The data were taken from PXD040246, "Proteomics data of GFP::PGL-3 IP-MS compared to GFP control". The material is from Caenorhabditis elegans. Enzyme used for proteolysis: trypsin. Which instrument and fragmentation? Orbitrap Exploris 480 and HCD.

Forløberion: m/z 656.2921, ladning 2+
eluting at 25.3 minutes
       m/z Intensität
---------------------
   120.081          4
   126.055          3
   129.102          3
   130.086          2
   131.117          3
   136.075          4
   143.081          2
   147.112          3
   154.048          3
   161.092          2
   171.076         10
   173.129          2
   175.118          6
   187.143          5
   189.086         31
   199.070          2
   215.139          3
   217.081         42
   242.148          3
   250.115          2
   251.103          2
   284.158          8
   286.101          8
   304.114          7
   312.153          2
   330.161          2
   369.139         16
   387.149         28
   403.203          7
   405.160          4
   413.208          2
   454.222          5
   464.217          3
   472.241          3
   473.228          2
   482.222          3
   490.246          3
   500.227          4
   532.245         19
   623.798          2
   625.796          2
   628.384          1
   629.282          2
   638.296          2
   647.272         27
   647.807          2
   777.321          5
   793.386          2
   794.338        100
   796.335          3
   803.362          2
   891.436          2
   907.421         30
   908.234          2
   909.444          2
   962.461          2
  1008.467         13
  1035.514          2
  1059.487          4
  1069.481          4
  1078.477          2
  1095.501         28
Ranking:
- SESTIFDENNR | very high
PTMs: none; Molecular formula: C53H82N16O23; Precursor error: -3.2 ppm; Observed mass: 1310.570 Da; Stretches of unproven order: S1-E2
Peak identities: immonium F = 120.081; y1 = 175.118; int. TI-CO = 187.143; a2 = 189.086; b2-H2O = 199.070; int. TI = 215.139; b2 = 217.081; b3-H2O = 286.101; b3 = 304.114; b4-H2O = 387.149; y3 = 403.203; b4 = 405.160; b5-H2O = 500.227; y4 = 532.245; y5 = 647.272; y6-NH3 = 777.321; y6 = 794.338; y7 = 907.421; y8 = 1008.467; y9-NH3 = 1078.477; y9 = 1095.501